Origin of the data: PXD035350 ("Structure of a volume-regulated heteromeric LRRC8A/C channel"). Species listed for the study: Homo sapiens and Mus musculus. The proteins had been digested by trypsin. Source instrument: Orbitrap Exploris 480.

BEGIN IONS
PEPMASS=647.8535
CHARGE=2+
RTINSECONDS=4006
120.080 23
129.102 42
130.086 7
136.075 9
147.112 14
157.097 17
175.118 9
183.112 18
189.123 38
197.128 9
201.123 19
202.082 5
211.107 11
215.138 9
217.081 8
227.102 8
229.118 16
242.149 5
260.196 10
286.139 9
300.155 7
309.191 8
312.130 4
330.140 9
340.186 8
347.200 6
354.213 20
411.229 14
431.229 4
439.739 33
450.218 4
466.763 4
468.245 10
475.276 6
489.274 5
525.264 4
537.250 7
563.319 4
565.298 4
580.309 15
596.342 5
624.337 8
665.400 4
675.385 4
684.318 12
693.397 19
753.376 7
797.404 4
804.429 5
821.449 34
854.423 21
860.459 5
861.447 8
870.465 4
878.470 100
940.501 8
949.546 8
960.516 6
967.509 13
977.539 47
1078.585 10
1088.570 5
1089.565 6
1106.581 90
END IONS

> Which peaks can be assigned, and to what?
| m/z | ion |
|---|---|
| 189.123 | y2 |
| 354.213 | b4 |
| 580.309 | b6 |
| 693.397 | b7 |
| 347.200 | b7^2+ |
| 821.449 | b8 |
| 411.229 | b8^2+ |
| 878.470 | b9 |
| 439.739 | b9^2+ |
| 977.539 | b10 |
| 489.274 | b10^2+ |
| 1106.581 | b11 |
| 300.155 | y3-H2O |
| 675.385 | b7-H2O |
| 804.429 | b8-NH3 |
| 860.459 | b9-H2O |
| 861.447 | b9-NH3 |
| 431.229 | b9-NH3^2+ |
| 960.516 | b10-NH3 |
| 1088.570 | b11-H2O |
| 1089.565 | b11-NH3 |
| 665.400 | a7 |
| 949.546 | a10 |
| 1078.585 | a11 |
| 129.102 | GV-CO internal |
| 157.097 | GV internal |
| 201.123 | VE-CO internal |
| 211.107 | VE-H2O internal |
| 227.102 | PE internal |
| 229.118 | VE internal |
| 242.149 | LQ internal |
| 286.139 | GVE internal |
| 340.186 | PEL internal |
| 468.245 | PELQ internal |
| 525.264 | PELQG internal |
| 624.337 | PELQGV internal |

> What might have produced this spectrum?
KGPAPELQGVEVA (prob. 99%)

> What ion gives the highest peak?
That peak, m/z 878.470, is b9: the first 9 residues (KGPAPELQG), charge 1+.

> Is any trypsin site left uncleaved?
1 altogether: after K1.